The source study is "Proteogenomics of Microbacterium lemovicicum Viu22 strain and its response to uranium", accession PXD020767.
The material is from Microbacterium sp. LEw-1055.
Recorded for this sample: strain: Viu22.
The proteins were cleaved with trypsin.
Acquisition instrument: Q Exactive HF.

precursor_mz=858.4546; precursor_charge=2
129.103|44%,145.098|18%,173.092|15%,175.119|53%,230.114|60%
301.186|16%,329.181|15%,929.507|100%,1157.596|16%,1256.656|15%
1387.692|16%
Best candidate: TAGVMVEVPSSALLADR
P(correct): 0.90
Other possibilities: n/a
Modifications: none
Precursor error: +1.3 ppm
Bond coverage: 5 of 16
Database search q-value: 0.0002
Measured neutral mass: 1714.895 Da
Peaks accounted for: y1+ +R at 175.119 | y9+ at 929.507 | b2+ +TA at 173.092 | b3+ +G at 230.114 | b4+ +V at 329.181 | a2+ at 145.098 | a4+ at 301.186